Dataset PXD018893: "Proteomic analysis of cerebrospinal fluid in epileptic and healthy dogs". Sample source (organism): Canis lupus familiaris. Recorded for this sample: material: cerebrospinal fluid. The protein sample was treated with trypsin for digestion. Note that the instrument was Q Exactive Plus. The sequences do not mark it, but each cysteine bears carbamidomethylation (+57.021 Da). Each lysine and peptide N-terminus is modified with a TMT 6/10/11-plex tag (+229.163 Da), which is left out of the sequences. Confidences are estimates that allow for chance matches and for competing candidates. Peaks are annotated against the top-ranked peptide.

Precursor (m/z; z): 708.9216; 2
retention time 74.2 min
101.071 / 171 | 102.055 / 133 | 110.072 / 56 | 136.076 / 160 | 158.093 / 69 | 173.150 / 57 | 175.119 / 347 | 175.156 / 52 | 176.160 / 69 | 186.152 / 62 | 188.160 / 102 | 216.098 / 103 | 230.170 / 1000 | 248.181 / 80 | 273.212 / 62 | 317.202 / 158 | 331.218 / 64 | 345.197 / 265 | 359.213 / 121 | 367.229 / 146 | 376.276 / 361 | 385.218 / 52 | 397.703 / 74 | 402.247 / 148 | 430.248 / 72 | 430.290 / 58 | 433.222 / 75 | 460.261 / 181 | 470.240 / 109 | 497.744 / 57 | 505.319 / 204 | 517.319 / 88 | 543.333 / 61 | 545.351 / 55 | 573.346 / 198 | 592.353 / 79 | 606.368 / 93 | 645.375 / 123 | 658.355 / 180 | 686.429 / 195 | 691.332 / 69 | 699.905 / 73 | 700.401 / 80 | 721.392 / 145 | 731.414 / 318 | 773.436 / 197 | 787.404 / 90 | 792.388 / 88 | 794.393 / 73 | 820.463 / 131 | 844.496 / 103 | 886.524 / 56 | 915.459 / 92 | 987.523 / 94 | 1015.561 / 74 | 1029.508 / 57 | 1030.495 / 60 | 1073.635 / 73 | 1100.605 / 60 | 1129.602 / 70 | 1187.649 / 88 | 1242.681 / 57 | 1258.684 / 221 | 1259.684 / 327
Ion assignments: 230.170 is tag ion | 376.276 is y1 | 731.414 is y4 | 505.319 is y2 | 573.346 is b3 | 686.429 is b4 | 460.261 is b2 | 102.055 is immonium E | 359.213 is b1 | 844.496 is y5 | 331.218 is a1 | 545.351 is a3
Top hit: ETILPEEK
Confidence: firm, 98%
Close rivals: none close
Precursor mass error: +0.6 ppm; Explained intensity: 35%; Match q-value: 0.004; Neutral mass: 1415.829 Da; Order not fixed by the main ion series: P5-E6